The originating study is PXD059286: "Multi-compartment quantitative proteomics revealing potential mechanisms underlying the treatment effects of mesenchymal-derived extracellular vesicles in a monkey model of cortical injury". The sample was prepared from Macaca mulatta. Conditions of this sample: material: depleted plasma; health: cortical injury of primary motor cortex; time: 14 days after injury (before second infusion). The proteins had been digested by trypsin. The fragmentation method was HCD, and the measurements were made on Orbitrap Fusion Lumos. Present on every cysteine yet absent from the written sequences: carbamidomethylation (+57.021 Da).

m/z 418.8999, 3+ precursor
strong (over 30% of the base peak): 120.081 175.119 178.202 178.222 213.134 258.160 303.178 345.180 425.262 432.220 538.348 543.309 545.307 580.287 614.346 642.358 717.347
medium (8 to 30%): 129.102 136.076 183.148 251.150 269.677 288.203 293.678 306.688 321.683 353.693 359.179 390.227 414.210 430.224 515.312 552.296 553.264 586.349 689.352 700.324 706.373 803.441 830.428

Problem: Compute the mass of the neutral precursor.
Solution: Result 1253.678 Da; calc: (m/z − 1.00728) × 3.

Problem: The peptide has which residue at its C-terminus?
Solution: R = arginine.

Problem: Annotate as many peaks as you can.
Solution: 120.081: Imm-F; 175.119: y1; 213.134: y3++; 269.677: y4++; 288.203: y2; 359.179: b5++; 425.262: y3; 538.348: y4; 545.307: y8-H2O++; 552.296: a4; 580.287: b4; 689.352: a5; 700.324: b5-NH3; 717.347: b5; 830.428: b6

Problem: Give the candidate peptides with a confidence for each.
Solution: FREFHLHLR
Confidence in the match: 99%

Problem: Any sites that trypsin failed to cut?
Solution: The missed-cleavage count is 1, with no cut after R2.

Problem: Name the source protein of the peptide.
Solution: Complement C4-B preproprotein (C4B, H9YW54), residues 830 to 838; the same sequence is also encoded elsewhere (other genes: 4).

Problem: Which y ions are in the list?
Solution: y1, y2, y3 and y4.